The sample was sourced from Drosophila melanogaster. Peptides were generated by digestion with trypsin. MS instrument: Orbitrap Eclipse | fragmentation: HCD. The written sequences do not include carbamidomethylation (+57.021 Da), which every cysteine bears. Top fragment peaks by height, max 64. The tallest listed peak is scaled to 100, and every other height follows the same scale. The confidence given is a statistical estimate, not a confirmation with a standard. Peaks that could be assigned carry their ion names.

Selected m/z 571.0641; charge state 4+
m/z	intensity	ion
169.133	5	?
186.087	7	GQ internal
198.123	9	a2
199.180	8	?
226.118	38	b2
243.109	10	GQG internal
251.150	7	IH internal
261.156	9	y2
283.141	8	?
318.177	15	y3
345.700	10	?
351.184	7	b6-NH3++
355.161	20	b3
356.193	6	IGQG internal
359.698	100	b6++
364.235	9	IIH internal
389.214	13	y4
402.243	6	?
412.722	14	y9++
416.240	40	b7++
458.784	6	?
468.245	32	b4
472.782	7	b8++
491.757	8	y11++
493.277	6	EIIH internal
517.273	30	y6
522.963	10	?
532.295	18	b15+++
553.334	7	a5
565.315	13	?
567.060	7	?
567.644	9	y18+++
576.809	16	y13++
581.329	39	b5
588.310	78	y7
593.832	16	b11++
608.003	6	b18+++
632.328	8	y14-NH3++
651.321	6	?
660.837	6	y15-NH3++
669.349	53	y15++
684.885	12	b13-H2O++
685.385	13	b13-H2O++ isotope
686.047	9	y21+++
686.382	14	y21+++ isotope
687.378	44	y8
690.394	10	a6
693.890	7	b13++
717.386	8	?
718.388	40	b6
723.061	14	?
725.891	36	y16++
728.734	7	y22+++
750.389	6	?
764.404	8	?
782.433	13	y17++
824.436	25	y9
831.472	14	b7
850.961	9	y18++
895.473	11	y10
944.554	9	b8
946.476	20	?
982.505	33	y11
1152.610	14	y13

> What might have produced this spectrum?
PQEIIHLIGQGISAHVAGAAGNK
Reliability: confident, 99%

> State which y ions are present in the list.
y2, y3, y4, y6, y7, y8, y9, y10, y11, y13, y15, y16, y17, y18, y21 and y22.